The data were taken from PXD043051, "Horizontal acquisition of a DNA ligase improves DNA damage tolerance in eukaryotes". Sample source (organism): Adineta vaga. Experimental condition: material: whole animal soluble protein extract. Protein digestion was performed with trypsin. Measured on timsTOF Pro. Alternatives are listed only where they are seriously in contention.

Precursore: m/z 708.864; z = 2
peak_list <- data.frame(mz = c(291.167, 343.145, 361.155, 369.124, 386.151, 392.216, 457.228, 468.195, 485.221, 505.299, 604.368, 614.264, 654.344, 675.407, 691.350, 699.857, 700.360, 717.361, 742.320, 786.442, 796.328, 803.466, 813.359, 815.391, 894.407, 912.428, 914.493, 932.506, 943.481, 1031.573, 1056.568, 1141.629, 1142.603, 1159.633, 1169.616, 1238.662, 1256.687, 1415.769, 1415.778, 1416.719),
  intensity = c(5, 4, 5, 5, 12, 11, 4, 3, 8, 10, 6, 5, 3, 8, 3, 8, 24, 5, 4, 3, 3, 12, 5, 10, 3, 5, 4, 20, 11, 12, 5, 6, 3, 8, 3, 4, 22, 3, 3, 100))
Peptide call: C[+57.0215]PQVEQAVLTSGK
Reliability: 99%
Modifications: carbamidomethylation on C1 | Share of listed intensity explained: 77% | Bond coverage: 10 of 12 | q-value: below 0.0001 | Order taken from the database: S11-K13
Identified fragments:
y3+: 291.167
y4+: 392.216
y5+: 505.299
y6+: 604.368
y7+: 675.407
y8+: 803.466
y9+: 932.506
y10+: 1031.573
y11+: 1159.633
y12+: 1256.687
b3+: 386.151
b4+: 485.221
b5+: 614.264
b6+: 742.320
b7+: 813.359
b8+: 912.428
y8-NH3+: 786.442
y9-H2O+: 914.493
y11-H2O+: 1141.629
y11-NH3+: 1142.603
b3-NH3+: 369.124
b4-NH3+: 468.195
b7-NH3+: 796.328
b8-H2O+: 894.407
precursor-H2O++: 699.857
precursor+: 1416.719